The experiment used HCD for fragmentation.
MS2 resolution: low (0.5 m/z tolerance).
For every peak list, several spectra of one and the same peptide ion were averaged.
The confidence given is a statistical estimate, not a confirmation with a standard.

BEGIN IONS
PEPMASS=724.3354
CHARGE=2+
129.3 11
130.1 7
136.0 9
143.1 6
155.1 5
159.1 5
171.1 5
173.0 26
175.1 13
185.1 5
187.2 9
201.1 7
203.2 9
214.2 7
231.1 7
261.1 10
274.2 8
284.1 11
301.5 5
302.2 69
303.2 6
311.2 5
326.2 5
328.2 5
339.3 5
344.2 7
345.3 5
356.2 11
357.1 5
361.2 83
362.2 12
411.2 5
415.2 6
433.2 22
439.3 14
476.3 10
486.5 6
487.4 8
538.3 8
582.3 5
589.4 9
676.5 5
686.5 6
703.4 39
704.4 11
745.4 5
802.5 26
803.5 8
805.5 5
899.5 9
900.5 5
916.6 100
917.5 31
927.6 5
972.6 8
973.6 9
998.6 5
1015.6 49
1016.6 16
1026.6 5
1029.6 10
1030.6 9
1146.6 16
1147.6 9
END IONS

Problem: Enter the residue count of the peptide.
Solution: Its length is 12 residues.

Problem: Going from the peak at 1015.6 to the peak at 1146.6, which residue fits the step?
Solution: Here the gap is 131.0, a match for methionine (M) with its residue mass of 131.0.

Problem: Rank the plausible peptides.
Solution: DGEMVNVNLDWR
Confidence: 99%

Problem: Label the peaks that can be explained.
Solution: y1 = 175.1 | y2 = 361.2 | y3 = 476.3 | y4 = 589.4 | y5 = 703.4 | y6 = 802.5 | y7 = 916.6 | y8 = 1015.6 | y9 = 1146.6 | b2 = 173.0 | b3 = 302.2 | b4 = 433.2 | b7 = 745.4 | b9 = 972.6 | y2-NH3 = 344.2 | y5-NH3 = 686.5 | y7-NH3 = 899.5 | y8-NH3 = 998.6 | b2-H2O = 155.1 | b3-H2O = 284.1 | b4-H2O = 415.2 | a3 = 274.2 | W immonium = 159.1 | y2 isotope = 362.2 | y5 isotope = 704.4 | y6 isotope = 803.5 | y7-NH3 isotope = 900.5 | y7 isotope = 917.5 | y8 isotope = 1016.6 | y9 isotope = 1147.6

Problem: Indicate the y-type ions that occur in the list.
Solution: y1, y2, y3, y4, y5, y6, y7, y8 and y9.

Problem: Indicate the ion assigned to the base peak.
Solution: At m/z 916.6: y7, corresponding to the last 7 residues (NVNLDWR), charge 1+.